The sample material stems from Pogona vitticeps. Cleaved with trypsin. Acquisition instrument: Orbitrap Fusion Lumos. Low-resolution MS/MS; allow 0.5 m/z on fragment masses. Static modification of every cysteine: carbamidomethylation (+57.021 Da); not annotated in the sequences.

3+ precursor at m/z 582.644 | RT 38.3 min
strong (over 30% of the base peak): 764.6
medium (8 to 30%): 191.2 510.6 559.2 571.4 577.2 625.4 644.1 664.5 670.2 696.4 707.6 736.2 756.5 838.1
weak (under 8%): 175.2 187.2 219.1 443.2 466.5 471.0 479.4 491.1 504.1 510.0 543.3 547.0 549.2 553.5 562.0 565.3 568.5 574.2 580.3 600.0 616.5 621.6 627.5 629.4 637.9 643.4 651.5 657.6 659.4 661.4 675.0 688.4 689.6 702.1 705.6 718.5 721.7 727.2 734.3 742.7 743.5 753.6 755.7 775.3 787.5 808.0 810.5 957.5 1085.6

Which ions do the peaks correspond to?
* 175.2 = y1+ +R
* 625.4 = y6+
* 753.6 = y7+ +K
* 810.5 = y8+ +G
* 957.5 = y9+ +F
* 1085.6 = y10+ +K
* 543.3 = y10++
* 600.0 = y11++ +L
* 707.6 = y13++ +QS
* 736.2 = y14++ +G
* 764.6 = y15++ +G
* 838.1 = y16++ +F
* 559.2 = y16+++
* 219.1 = b2+ +AF
* 661.4 = b7+
* 443.2 = b5-H2O+
* 191.2 = a2+

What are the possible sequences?
AFGGQSLKFGKGGQAHR
Certainty: 99%

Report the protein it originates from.
Succinate dehydrogenase [ubiquinone] flavoprotein subunit, mitochondrial (SDHA, A0A6J0VEE9), residues 169 to 185.

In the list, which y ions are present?
y1, y6, y7, y8, y9, y10, y11, y13, y14, y15 and y16.